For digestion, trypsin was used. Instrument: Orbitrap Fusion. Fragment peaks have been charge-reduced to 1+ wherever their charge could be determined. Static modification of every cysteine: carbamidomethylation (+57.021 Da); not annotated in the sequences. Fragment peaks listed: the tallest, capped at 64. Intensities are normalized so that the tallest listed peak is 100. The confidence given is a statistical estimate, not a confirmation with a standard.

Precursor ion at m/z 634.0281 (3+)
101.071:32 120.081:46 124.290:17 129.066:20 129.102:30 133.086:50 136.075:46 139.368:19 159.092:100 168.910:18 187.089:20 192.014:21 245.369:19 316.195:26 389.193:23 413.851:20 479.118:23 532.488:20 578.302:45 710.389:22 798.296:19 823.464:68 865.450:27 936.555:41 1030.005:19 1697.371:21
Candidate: LRPSGAAGLLVSSLGAFQR
Probability: 0.90
Modifications: none; Elemental formula: C84H142N26O24; Monoisotopic mass: 1899.0690 Da; Explained intensity: 35%
Annotated peaks: imm. Q (101.071); imm. F (120.081); y5 (578.302); b8 (710.389); b9 (823.464); y8 (865.450); b10 (936.555)